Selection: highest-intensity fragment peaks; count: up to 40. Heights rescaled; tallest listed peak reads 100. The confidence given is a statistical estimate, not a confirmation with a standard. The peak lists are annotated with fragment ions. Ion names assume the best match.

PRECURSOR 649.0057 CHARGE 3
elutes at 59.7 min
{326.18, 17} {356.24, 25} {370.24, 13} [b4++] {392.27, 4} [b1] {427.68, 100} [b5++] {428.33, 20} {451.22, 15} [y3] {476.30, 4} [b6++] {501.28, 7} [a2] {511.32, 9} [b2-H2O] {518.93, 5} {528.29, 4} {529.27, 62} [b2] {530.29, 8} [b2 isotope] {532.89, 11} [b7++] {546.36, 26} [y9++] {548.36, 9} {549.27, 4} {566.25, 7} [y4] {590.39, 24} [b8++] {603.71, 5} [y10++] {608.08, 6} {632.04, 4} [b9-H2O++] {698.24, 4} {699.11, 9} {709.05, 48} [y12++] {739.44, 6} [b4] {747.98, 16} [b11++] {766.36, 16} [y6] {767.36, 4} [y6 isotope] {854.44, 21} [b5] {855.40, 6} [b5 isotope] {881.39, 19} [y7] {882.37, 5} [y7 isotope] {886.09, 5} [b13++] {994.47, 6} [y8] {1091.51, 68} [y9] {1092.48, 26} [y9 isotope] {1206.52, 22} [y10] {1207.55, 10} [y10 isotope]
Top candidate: [+304.2071]-SHPLDPIDTVDFER
Confidence: almost certain, 99%
PTMs: a TMTpro tag on the N-terminus; Elemental formula: C80[13C]7H134N20[15N]2O28; Theoretical neutral mass: 1943.9913 Da; Share of listed intensity explained: 85%; Bonds covered: 10 of 13; Residues whose order the peaks leave open: P3-L4, T9-V10, F12-E13

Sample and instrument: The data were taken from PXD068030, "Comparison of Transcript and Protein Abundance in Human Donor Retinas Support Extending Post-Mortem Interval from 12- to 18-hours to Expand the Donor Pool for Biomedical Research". The specimen is from Homo sapiens. Conditions of this sample: material: retina (macular punch inferior to fovea); mixed in multiplex: post-mortem interval 12 h and 18 h, 7 donors; fraction: high pH fraction 20% acetonitrile. The protein sample was treated with trypsin for digestion. Instrument and fragmentation method: Orbitrap Eclipse, CID. MS2 resolution: low (0.5 m/z tolerance).